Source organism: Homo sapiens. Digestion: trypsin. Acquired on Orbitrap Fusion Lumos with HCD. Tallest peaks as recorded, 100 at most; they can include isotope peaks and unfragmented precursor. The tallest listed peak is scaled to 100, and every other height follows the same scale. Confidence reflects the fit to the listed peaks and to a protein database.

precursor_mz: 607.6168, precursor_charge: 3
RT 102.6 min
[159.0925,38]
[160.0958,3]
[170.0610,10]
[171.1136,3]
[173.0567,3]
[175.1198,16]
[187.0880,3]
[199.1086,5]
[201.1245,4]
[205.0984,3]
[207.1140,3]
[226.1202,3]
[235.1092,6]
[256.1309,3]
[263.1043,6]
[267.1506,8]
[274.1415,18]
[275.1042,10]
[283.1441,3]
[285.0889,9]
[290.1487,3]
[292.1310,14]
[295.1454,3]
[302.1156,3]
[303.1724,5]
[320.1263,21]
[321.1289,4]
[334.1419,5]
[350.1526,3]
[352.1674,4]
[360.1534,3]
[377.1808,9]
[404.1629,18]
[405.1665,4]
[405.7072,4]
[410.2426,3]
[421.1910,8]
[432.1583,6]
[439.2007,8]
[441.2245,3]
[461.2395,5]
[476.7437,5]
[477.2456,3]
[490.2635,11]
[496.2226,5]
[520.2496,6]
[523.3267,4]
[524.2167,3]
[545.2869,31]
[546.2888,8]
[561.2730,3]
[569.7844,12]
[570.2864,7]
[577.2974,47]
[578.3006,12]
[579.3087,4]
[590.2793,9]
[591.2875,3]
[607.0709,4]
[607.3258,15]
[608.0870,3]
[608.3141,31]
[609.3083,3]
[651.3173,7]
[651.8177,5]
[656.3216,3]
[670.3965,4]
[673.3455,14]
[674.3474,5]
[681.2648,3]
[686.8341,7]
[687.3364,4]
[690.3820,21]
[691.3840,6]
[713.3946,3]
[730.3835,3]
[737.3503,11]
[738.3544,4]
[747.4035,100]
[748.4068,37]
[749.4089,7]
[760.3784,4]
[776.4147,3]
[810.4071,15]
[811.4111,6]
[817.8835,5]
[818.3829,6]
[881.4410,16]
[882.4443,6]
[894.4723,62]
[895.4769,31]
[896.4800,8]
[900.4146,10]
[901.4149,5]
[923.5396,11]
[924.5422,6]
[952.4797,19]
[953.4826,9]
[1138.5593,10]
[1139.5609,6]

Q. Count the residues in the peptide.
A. 14 residues long.

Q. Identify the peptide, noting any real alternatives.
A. WN[+0.9840]FAYWAAHQPWSR - almost certain, 99%

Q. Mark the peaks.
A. Imm-W (159.0925); y4 (545.2869); y8 (952.4797); y1 (175.1198); y7 (881.4410); y6 (810.4071); y5 (673.3455); y9++ (569.7844); y9 (1138.5593); b2-NH3 (285.0889); y8 13C (953.4826); y4 13C (546.2888); a3 (421.1910); y11++ (686.8341); y10++ (651.3173); y9++ 13C (570.2864); y6 13C (811.4111); y9 13C (1139.5609); y7 13C (882.4443); y13++ 13C (818.3829); b3-NH3 (432.1583); y8++ (476.7437); int. N[+0.9840]FA (334.1419); y13++ (817.8835); y10++ 13C (651.8177); y5 13C (674.3474); y11++ 13C (687.3364); y6++ (405.7072); y8++ 13C (477.2456); y5-NH3 (656.3216); Imm-W 13C (160.0958); y7++ (441.2245); y9-NH3++ (561.2730); b2 (302.1156)

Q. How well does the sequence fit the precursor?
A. With a calculated m/z of 607.6146, the error comes to +3.6 ppm.